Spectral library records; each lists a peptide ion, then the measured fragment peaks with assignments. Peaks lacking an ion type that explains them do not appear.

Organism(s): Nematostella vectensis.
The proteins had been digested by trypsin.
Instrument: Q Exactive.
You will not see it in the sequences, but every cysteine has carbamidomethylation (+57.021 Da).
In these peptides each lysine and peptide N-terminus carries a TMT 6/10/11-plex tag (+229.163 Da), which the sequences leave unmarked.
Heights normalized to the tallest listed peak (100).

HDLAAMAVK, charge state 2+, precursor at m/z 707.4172
110.071 15 Imm-H
230.169 100 tag ion
376.274 36 y1
475.343 10 y2
482.254 32 b2
546.379 11 y3
595.338 13 b3
666.374 14 b4
677.421 11 y4
737.410 15 b5
748.455 14 y5
819.493 15 y6
868.451 12 b6
932.577 16 y7
939.487 12 b7
1047.603 15 y8
Reliability: confident

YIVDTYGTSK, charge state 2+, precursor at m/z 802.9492
230.169 100 tag ion
365.237 20 a1
376.274 19 y1
393.232 61 b1
463.306 15 y2
478.321 12 a2
506.315 38 b2
564.353 9 y3
605.383 16 b3
621.374 22 y4
720.410 41 b4
821.457 10 b5
885.483 31 y6
984.518 5 b6
1000.510 17 y7
1041.541 5 b7
1099.578 17 y8
1142.588 3 b8
1212.662 11 y9
Reliability: confident